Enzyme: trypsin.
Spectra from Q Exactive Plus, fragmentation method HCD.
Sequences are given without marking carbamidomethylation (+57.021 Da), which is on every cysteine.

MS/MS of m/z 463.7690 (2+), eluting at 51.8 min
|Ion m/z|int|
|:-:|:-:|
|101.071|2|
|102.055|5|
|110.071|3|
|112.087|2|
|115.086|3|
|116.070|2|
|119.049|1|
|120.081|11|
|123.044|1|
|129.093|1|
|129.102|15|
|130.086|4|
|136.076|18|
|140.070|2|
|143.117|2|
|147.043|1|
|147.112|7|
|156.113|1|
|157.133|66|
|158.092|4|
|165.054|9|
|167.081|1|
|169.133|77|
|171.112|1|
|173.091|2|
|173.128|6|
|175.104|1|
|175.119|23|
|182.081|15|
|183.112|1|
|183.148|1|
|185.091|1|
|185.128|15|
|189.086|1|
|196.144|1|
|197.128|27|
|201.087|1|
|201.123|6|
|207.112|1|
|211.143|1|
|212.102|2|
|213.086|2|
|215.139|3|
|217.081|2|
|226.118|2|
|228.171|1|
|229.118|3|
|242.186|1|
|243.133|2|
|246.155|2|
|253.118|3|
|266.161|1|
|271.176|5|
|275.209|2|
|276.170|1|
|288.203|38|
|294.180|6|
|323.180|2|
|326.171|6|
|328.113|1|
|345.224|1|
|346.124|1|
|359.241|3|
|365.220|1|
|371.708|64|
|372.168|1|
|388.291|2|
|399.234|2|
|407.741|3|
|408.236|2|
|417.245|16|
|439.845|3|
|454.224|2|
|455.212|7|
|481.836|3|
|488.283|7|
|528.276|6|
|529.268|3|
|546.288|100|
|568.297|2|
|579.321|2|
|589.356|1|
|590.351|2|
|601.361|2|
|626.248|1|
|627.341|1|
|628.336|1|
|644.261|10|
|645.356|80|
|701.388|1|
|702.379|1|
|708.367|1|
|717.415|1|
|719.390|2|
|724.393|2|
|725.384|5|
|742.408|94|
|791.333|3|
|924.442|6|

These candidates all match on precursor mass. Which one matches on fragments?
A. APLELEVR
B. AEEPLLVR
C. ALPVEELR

C; ALPVEELR. Compare the matched b and y ions: 3 for A, 2 for B and 9 for C.

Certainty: secure
Matched peaks:
mz,ion
546.288,y4
742.408,y6
645.356,y5
169.133,internal PV-CO
157.133,a2
371.708,y6^2
288.203,y2
197.128,internal PV
175.119,y1
417.245,y3
185.128,b2
455.212,internal PVEE
528.276,y4-H2O
201.123,internal VE-CO
326.171,internal PVE
102.055,immonium E
271.176,y2-NH3
725.384,y6-NH3
158.092,y1-NH3
229.118,internal VE
215.139,internal EL-CO
112.087,immonium R-NH3
568.297,internal PVEEL
399.234,y3-H2O
243.133,internal EL
323.180,y5^2
724.393,y6-H2O
183.148,internal LP-CO
211.143,internal LP
627.341,y5-H2O
628.336,y5-NH3